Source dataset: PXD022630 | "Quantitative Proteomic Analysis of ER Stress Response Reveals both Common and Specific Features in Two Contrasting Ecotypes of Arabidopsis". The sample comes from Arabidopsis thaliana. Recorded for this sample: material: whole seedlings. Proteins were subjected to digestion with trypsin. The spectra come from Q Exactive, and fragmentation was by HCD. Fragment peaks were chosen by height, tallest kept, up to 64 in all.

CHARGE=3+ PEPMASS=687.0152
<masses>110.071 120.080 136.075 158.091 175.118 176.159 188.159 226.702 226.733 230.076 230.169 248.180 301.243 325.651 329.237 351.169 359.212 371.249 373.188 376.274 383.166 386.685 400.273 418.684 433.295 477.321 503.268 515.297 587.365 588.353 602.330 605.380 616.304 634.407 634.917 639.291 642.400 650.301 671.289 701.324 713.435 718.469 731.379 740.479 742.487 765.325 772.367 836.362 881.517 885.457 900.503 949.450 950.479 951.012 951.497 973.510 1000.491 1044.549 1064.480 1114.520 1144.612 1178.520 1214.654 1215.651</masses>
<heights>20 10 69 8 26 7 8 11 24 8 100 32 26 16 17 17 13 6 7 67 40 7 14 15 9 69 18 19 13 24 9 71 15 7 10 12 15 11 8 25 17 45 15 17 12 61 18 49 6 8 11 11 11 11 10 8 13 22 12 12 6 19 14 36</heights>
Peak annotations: 376.27: y1, 477.32: y2, 605.38: y3, 718.47: y4, 881.52: y5, 359.21: b1, 503.27: b3, 650.30: b4, 765.33: b5, 836.36: b6, 949.45: b7, 1064.48: b8, 1178.52: b9, 587.37: y3-H2O, 588.35: y3-NH3, 701.32: b5-CH4SO, 772.37: b6-CH4SO, 885.46: b7-CH4SO, 1114.52: b9-CH4SO, 230.08: int(DN), 136.08: immonium Y, 230.17: cleaved tag
Best candidate: [TMT6plex]-ESGM[Oxidation]DALDNYLQTK[TMT6plex]
ID confidence: near certain, 99%
Explained intensity: 54%
Backbone bonds with an ion: 12 of 13
Precursor neutral mass: 2058.024 Da
Order not shown by the fragments: S2-G3